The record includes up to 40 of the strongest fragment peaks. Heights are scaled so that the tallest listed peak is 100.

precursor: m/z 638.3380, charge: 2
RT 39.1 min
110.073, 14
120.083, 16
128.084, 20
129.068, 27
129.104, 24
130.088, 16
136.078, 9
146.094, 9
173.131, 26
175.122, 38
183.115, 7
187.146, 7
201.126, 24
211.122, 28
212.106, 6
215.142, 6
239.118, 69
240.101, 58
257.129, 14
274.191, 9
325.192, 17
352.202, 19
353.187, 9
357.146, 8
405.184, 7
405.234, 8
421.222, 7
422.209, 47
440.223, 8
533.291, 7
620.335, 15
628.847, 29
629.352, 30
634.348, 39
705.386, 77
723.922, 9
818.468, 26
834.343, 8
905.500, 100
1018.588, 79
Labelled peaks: 175.122 is y1; 274.191 is y2; 405.234 is y3; 533.291 is y4; 634.348 is y5; 705.386 is y6; 818.468 is y7; 905.500 is y8; 1018.588 is y9; 257.129 is b2; 239.118 is b2-18; 240.101 is b2-17; 352.202 is b3-18; 353.187 is b3-17; 440.223 is b4-17; 628.847 is prec-18^2+; 173.131 is int. IS-28; 183.115 is int. IS-18; 201.126 is int. IS; 629.352 is prec-18^2+ isotope
Plausible peptides: {"QQISLATQMVR at M+1": "90%"}
Modified residues: none; Molecular formula: C53H95N17O17S; Calculated monoisotopic mass: 1273.6813 Da; Explained intensity: 69%; Bond coverage: 9 of 10

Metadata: Organism of origin: Homo sapiens. Proteins were cut into peptides with trypsin. Fragmentation was carried out by HCD.